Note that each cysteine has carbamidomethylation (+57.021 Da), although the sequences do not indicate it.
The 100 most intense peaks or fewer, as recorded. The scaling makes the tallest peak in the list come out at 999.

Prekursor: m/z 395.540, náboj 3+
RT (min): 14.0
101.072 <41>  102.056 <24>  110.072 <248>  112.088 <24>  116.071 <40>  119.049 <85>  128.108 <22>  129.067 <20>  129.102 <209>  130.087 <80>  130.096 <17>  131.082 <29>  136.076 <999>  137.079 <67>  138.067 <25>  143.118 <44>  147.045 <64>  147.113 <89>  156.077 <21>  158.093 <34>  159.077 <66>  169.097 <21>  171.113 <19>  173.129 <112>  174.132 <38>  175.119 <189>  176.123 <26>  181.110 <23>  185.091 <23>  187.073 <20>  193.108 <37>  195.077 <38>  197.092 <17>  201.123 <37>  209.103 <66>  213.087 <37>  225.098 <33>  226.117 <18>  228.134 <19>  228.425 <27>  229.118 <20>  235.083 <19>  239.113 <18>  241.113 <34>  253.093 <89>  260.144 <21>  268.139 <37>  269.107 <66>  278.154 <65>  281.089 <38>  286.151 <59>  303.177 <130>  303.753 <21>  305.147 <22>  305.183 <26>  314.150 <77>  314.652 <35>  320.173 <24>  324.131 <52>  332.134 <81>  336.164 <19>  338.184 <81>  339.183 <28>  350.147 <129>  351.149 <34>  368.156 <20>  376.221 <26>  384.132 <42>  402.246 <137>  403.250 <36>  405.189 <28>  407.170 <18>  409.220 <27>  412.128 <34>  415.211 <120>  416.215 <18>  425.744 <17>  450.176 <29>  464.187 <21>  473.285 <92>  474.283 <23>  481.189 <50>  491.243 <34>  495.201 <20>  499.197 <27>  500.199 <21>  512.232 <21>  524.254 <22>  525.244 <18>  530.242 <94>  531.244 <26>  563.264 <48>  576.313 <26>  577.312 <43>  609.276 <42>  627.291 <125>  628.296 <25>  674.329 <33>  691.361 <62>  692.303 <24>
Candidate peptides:
* TVHADTSAVQR: near certain, 99%
Elemental formula: C48H81N17O18
Calculated mass: 1183.5945 Da
Matched intensity: 26%
Backbone bonds with an ion: 7 of 10
Measured neutral mass: 1183.598 Da
Ion assignments: Q immonium at 101.072, H immonium at 110.072, R-NH3 immonium at 112.088, y1-NH3 at 158.093, a2 at 173.129, a2 13C at 174.132, y1 at 175.119, y1 13C at 176.123, b2 at 201.123, y2-NH3 at 286.151, y2 at 303.177, b3-H2O at 320.173, internal HAD at 324.131, b3 at 338.184, y3 at 402.246, y3 13C at 403.250, b4 at 409.220, y8-H2O^2 at 415.211, y4 at 473.285

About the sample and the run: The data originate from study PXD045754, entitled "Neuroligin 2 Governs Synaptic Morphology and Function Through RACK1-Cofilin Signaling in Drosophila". Sample organism: Drosophila melanogaster. Sample conditions: extract: affinity pull-down. The peptides come from proteins digested with trypsin. Instrument = Q Exactive; fragmentation = HCD.